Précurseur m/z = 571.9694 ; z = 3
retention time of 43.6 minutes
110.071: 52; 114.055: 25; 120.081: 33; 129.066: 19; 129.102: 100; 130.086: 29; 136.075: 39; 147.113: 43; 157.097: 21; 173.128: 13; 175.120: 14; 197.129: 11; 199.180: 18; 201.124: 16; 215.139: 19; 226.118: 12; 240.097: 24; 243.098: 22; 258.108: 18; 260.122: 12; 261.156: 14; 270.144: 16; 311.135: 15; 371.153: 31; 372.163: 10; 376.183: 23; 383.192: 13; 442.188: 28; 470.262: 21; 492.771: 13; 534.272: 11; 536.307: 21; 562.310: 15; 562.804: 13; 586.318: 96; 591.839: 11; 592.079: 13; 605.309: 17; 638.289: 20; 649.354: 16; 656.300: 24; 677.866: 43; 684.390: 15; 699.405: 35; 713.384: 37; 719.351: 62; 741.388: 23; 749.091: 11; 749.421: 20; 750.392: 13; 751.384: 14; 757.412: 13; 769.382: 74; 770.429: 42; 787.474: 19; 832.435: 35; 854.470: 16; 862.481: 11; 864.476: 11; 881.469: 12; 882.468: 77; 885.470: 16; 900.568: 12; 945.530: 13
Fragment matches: 129.102 y1-H2O, 882.468 b8, 769.382 b7, 719.351 y6, 147.113 y1, 832.435 y7, 130.086 y1-NH3, 656.300 b6, 741.388 a7, 638.289 b6-H2O, 605.309 y5, 854.470 a8, 261.156 y2, 757.412 y13 2+, 534.272 y4
Shortlist:
* EARDPSLLINAC(cam)LNK [99%]
Mods: carbamidomethylation on C12 | Elemental formula: C72H124N22O24S | Intensity explained: 35% | Bonds covered: 9 of 14 | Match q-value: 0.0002 | Neutral mass: 1712.886 Da

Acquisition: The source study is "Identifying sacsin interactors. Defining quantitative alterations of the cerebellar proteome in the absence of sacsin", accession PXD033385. Organisms in this study: Homo sapiens and Mus musculus. Digestion of the proteins employed trypsin. The technique used to fragment the peptides was HCD.